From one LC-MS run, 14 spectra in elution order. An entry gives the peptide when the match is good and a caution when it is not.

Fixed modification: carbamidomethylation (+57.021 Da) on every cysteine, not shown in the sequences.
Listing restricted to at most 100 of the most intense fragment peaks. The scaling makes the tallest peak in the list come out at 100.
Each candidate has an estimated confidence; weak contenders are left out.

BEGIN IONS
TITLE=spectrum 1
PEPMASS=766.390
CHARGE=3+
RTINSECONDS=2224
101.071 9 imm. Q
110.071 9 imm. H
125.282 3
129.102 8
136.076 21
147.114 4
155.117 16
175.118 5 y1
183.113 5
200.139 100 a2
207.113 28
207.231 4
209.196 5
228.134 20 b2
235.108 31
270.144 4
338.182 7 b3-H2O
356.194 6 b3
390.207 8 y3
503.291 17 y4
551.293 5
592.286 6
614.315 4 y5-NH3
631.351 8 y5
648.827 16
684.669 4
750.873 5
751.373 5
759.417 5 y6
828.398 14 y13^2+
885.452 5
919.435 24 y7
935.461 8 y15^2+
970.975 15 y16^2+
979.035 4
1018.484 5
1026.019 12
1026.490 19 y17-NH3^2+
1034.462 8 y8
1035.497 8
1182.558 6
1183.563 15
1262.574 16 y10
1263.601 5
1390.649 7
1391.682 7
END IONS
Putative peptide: NIQATLHQKDLDCQQLQSR isolated at M+1
Confidence in the match: 98%
Bonds covered: 12 of 18
Protein's organism: Homo sapiens
Neutral mass: 2296.148 Da (M+1 peak)

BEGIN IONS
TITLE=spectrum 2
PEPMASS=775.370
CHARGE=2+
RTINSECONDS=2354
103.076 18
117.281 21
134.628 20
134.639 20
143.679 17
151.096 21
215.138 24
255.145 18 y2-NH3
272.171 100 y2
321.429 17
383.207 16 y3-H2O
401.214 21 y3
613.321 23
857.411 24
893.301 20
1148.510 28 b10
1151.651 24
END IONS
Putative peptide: RLFDDEASVDEPR isolated at M+1
Confidence in the match: 60%
Neutral mass: 1548.725 Da (M+1 peak)

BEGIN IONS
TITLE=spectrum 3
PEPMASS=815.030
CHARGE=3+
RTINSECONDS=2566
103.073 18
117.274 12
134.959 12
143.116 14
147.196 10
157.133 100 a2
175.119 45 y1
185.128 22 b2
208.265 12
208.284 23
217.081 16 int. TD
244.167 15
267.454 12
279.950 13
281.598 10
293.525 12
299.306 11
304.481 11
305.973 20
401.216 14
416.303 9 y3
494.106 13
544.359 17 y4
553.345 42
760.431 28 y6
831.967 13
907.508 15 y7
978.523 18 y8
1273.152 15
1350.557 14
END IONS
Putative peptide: ALTDDSDENEEEDAFTDQKIR isolated at M+2
Confidence in the match: 85%
Bonds covered: 7 of 20
Protein's organism: Homo sapiens
Neutral mass: 2442.068 Da (M+2 peak)

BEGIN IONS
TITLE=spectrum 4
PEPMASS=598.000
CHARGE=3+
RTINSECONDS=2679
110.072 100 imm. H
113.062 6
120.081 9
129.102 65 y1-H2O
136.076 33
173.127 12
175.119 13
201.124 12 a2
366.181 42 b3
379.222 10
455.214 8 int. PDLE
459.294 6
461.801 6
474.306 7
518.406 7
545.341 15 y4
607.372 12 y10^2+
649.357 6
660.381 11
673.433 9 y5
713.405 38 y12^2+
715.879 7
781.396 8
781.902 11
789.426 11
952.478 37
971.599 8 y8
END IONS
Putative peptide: DLHPDLEGQLKELRK isolated at M+1
Confidence in the match: 90%
Bonds covered: 5 of 14
Protein's organism: Homo sapiens
Neutral mass: 1790.978 Da (M+1 peak)

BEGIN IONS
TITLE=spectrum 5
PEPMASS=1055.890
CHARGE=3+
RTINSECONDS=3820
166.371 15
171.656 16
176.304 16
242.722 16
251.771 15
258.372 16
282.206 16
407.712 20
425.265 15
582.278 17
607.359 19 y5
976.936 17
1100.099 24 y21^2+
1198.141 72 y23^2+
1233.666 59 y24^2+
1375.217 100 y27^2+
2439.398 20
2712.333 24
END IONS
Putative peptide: ATDGAPADAPVGVLGRPFPTPSPASLDVYVAR isolated at M+1
Confidence in the match: 60%
Neutral mass: 3164.648 Da (M+1 peak)

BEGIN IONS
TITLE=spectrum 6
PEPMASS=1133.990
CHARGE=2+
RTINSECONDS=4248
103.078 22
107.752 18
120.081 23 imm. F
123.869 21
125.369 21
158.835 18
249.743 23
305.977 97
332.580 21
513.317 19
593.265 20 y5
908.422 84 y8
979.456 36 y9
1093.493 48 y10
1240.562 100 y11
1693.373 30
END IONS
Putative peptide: SCSTFEQWFNAPFAMTGER isolated at M+1
Confidence in the match: 90%
Bonds covered: 5 of 18
Protein's organism: Homo sapiens
Neutral mass: 2265.965 Da (M+1 peak)

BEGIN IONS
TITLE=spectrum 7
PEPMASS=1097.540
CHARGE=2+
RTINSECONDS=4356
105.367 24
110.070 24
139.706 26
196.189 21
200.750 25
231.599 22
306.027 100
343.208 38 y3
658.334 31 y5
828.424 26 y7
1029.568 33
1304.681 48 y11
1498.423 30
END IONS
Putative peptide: ADTSSAENILYTVGLWEAPR isolated at M+1
Confidence in the match: 35%
Other candidates: ADTSSAEN(deam)ILYTVGLWEAPR, 25%
Either deamidation, or the instrument picked a heavier isotope.
Neutral mass: 2193.065 Da (M+1 peak)

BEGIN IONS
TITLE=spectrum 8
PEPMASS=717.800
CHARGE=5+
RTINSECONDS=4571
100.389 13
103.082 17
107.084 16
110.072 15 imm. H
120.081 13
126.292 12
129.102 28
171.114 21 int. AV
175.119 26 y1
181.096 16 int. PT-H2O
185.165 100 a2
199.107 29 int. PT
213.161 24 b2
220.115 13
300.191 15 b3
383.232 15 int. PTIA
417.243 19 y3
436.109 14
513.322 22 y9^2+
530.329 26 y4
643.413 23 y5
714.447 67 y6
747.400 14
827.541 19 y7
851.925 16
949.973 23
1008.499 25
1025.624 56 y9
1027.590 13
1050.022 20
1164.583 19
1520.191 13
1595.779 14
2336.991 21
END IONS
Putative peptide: VLSIN(deam)GVDVTEARHDHAVSLLTAASPTIALLLER isolated at M+2
Confidence in the match: 55%
Other candidates: VLSINGVDVTEARHDHAVSLLTAASPTIALLLER isolated at M+3, 35%
Either deamidation, or the instrument picked a heavier isotope.
Protein's organism: Homo sapiens
Neutral mass: 3583.964 Da (M+2 peak)

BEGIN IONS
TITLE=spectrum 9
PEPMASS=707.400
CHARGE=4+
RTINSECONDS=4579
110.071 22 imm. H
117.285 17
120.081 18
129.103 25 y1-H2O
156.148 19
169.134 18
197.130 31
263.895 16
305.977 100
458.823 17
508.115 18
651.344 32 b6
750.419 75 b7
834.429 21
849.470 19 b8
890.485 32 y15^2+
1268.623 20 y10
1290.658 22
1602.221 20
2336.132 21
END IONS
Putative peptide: TDLHLAVVPVLTALISYHNYLDKTK isolated at M+2
Confidence in the match: 60%
Neutral mass: 2825.571 Da (M+2 peak)

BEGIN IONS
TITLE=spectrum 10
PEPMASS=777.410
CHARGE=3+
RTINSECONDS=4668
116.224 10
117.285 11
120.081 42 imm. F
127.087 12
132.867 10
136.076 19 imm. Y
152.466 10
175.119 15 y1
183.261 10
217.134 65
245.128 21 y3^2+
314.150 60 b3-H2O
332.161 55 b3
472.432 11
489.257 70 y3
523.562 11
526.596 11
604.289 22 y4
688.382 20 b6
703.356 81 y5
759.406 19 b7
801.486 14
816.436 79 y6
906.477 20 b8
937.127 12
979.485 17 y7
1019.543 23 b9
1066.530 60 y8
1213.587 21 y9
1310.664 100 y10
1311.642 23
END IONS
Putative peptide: M(ox)ALDKIAFIPFSYLVDQWR isolated at M+1
Confidence in the match: 99%
Bonds covered: 13 of 18
Protein's organism: Homo sapiens
Neutral mass: 2329.208 Da (M+1 peak)

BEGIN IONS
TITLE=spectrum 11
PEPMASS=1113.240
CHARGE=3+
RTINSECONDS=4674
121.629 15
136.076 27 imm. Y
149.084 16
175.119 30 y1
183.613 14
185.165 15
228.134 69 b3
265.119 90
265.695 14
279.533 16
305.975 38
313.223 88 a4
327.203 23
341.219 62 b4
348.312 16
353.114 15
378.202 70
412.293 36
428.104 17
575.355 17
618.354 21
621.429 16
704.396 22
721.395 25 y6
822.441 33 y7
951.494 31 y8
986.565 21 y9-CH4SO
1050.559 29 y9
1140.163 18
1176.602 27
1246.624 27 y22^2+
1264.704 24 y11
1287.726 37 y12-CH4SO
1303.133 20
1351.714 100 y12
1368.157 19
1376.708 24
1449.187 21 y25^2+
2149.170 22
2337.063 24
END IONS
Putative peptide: GLGLVYELGNEQDQQELVSTLVETLM(ox)TGKR isolated at M+1
Confidence in the match: 85%
Bonds covered: 11 of 29
Protein's organism: Homo sapiens
Neutral mass: 3336.698 Da (M+1 peak)

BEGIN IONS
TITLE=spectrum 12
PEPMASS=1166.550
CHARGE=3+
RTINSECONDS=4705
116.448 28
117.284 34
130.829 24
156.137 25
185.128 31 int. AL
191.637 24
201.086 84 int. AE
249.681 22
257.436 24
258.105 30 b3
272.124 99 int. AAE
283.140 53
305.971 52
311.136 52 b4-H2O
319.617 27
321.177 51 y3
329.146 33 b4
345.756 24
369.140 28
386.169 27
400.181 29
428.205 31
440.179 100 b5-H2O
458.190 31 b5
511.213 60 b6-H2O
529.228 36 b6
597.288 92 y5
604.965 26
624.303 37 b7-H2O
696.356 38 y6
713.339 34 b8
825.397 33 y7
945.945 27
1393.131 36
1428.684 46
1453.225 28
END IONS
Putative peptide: EGAAEALAAGADIAEFSVGGM(ox)DFSLFKEVFESSK isolated at M+1
Confidence in the match: 90%
Bonds covered: 9 of 33
Protein's organism: Homo sapiens
Neutral mass: 3496.628 Da (M+1 peak)

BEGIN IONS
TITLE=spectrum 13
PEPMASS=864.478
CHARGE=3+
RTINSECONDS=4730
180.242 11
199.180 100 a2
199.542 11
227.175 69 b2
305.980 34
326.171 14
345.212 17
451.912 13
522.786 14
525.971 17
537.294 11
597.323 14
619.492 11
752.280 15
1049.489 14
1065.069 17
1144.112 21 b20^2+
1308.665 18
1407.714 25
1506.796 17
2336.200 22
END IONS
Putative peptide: LLLPLEYMAIFALCAKDPVKER isolated at M+1
Confidence in the match: 40%
Neutral mass: 2590.412 Da (M+1 peak)

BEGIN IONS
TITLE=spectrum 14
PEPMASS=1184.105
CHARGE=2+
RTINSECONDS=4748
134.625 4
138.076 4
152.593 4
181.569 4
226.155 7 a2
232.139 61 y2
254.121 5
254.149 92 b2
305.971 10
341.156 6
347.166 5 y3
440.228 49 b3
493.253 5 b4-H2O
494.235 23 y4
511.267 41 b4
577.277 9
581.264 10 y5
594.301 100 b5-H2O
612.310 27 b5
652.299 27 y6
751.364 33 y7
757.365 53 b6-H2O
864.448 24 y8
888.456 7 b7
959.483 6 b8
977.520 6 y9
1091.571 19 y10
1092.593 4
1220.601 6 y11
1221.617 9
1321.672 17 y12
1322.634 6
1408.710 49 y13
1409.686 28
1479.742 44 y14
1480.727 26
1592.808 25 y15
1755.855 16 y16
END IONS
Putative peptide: (+26)-LNWATYLASTENIIVASFDGR
Confidence in the match: 90%
Bonds covered: 18 of 20
Protein's organism: Homo sapiens
Neutral mass: 2366.195 Da

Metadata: The analysed material came from Homo sapiens. Experimental condition: run type: fraction series; material: kidney cortex biopsy, pooled; fraction: gel slice 05. For digestion, trypsin was used. Acquisition was done on Q Exactive HF.